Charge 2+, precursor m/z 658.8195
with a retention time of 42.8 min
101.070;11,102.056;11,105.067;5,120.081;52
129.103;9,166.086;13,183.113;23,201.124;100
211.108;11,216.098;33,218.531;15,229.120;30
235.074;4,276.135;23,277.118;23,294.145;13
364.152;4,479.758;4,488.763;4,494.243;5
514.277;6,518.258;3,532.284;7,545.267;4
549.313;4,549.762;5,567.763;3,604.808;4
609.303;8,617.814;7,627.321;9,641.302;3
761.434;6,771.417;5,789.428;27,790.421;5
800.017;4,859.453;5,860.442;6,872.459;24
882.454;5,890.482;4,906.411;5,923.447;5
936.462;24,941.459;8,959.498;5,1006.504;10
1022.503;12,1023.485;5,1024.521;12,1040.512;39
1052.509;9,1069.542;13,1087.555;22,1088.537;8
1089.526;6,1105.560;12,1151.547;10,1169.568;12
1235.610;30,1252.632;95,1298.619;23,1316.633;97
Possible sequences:
1. EVFRKEM[Oxidation]SQF	99%
Modifications: oxidation on M7
Chemical formula: C58H89N15O18S
Explained intensity: 57%
From protein: Histone-lysine N-methyltransferase SETD2 (SETD2, Q9BYW2)
Residues: 2472-2481
Precursor neutral mass: 1315.624 Da
Order taken from the database: E1-V2, K5-E6
Peak annotations:
101.070;11 "Q immonium",102.056;11 "a1+",105.067;5 "n/a",120.081;52 "F immonium"
129.103;9 "n/a",166.086;13 "y1+",183.113;23 "n/a",201.124;100 "a2+"
211.108;11 "b2-H2O+",216.098;33 "n/a",218.531;15 "n/a",229.120;30 "b2+"
235.074;4 "n/a",276.135;23 "y2-H2O+",277.118;23 "y2-NH3+",294.145;13 "y2+"
364.152;4 "y3-NH3+",479.758;4 "n/a",488.763;4 "n/a",494.243;5 "n/a"
514.277;6 "b4-H2O+",518.258;3 "n/a",532.284;7 "b4+",545.267;4 "n/a"
549.313;4 "n/a",549.762;5 "n/a",567.763;3 "b9-NH3++",604.808;4 "n/a"
609.303;8 "n/a",617.814;7 "n/a",627.321;9 "n/a",641.302;3 "n/a"
761.434;6 "a6+",771.417;5 "b6-H2O+",789.428;27 "b6+",790.421;5 "n/a"
800.017;4 "n/a",859.453;5 "n/a",860.442;6 "n/a",872.459;24 "b7-CH4SO+"
882.454;5 "n/a",890.482;4 "n/a",906.411;5 "n/a",923.447;5 "y7-H2O+"
936.462;24 "b7+",941.459;8 "y7+",959.498;5 "b8-CH4SO+",1006.504;10 "n/a"
1022.503;12 "n/a",1023.485;5 "b8+",1024.521;12 "y8-CH4SO+",1040.512;39 "n/a"
1052.509;9 "n/a",1069.542;13 "n/a",1087.555;22 "b9-CH4SO+",1088.537;8 "y8+"
1089.526;6 "n/a",1105.560;12 "n/a",1151.547;10 "b9+",1169.568;12 "y9-H2O+"
1235.610;30 "n/a",1252.632;95 "n/a",1298.619;23 "n/a",1316.633;97 "precursor+"

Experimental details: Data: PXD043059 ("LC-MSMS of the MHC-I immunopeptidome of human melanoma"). organism=Homo sapiens. Sample details: extract: MHC class I immunoprecipitated peptides. No digest: the peptides were measured without adding a protease. MS used: orbitrap.